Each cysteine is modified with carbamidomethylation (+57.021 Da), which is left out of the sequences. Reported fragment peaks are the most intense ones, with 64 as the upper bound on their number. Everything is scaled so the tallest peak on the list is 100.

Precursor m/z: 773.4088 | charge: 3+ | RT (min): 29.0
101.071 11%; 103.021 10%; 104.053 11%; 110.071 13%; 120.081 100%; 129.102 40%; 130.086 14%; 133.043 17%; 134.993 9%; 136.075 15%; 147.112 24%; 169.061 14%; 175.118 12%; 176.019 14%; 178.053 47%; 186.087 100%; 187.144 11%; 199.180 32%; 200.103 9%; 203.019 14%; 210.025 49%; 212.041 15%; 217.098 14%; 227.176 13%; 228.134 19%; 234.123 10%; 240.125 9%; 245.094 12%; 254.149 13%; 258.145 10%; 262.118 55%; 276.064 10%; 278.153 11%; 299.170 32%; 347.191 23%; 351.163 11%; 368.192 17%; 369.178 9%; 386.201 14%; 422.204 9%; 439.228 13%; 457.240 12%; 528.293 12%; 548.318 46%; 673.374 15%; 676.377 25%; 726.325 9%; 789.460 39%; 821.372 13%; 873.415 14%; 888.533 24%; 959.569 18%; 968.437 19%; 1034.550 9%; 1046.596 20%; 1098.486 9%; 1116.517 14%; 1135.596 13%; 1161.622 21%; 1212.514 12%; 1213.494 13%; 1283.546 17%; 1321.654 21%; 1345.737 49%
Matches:
1. ANLSAVQASMPLTSEEALKVMK, probability 0.90
Mods: none; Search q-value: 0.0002; Protein match: Serine/threonine-protein kinase 31 (Stk31, Q99MW1); Protein's organism: Mus musculus; Precursor neutral mass: 2317.205 Da
Peaks accounted for: 147.11 (y1), 278.15 (y2), 1034.55 (y9), 1135.60 (y10), 1345.74 (y12), 673.37 (y12(2+)), 186.09 (b2), 299.17 (b3), 386.20 (b4), 457.24 (b5), 129.10 (y1-18), 130.09 (y1-17), 169.06 (b2-17), 368.19 (b4-18), 369.18 (b4-17), 439.23 (b5-18), 258.15 (int. SAV), 101.07 (imm. Q), 104.05 (imm. M)

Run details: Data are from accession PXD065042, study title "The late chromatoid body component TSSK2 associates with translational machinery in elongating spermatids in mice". The biological source of the sample is Mus musculus. The sample: strain: C57BL/6; material: testis lysate; treatment: anti-TSSK2 immunoprecipitation; extract: co-immunoprecipitation on Protein G beads. The protein sample was treated with trypsin for digestion. Note that the data were acquired on Q Exactive HF with HCD fragmentation.